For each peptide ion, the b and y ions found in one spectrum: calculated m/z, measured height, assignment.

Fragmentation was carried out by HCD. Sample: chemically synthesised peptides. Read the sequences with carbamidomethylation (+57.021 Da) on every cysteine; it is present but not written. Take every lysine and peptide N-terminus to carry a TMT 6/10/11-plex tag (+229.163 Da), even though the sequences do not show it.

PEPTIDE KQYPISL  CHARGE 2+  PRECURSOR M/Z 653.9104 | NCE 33
132.10	10	y1
219.13	80	y2
429.27	140	y4
488.31	230	b4++
544.85	999	b5++
587.43	80	b1
588.36	519	b6++
592.33	30	y5
715.49	90	b2
878.55	140	b3
1088.69	20	b5

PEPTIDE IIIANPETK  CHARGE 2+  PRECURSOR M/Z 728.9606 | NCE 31
343.25	839	b1
352.21	20	y4++
376.28	220	y1
456.34	809	b2
477.32	360	y2
569.42	579	b3
606.37	50	y3
640.46	519	b4
703.42	999	y4
754.50	589	b5
817.46	450	y5
851.56	10	b6
888.50	569	y6
980.60	110	b7
1001.58	430	y7
1081.65	50	b8
1114.67	490	y8

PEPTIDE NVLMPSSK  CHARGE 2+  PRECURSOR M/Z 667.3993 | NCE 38
324.20	10	y4++
344.21	539	b1
376.28	230	y1
443.28	579	b2
463.31	120	y2
550.34	80	y3
556.37	699	b3
647.39	999	y4
687.41	400	b4
778.43	280	y5
871.49	20	b6
891.52	140	y6
958.52	20	b7
990.59	60	y7